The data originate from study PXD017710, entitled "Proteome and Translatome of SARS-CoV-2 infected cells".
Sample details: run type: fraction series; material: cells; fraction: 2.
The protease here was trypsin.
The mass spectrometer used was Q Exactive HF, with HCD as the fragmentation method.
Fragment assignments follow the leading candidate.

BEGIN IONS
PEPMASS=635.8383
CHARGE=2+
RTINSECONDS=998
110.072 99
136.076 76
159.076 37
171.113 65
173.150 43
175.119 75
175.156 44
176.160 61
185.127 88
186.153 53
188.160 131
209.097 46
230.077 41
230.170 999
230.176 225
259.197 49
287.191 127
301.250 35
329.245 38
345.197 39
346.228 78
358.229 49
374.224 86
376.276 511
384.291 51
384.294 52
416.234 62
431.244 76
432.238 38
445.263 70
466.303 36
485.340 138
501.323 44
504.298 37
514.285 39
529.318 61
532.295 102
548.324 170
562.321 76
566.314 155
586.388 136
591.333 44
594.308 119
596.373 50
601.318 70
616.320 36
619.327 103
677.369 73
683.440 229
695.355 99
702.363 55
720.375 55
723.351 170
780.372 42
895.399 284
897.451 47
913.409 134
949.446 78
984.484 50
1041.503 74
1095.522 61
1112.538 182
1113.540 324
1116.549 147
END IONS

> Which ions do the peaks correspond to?
m/z 376.276: y1
m/z 548.324: y3
m/z 677.369: y4
m/z 897.451: y6
m/z 984.484: y7
m/z 287.191: b1
m/z 374.224: b2
m/z 431.244: b3
m/z 594.308: b4
m/z 723.351: b5
m/z 780.372: b6
m/z 895.399: b7
m/z 259.197: a1
m/z 346.228: a2
m/z 566.314: a4
m/z 695.355: a5
m/z 136.076: imm Y
m/z 230.170: whole tag

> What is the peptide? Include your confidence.
(tmt)-GSGYQ(deam)GDK(tmt)
Conf.: 99%

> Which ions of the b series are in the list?
b1, b2, b3, b4, b5, b6 and b7.

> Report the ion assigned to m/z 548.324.
m/z 548.324 is identified as y3, representing the last 3 residues (GDK), charge 1+.

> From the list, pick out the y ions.
y1, y3, y4, y6 and y7.

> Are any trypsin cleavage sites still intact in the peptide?
Zero.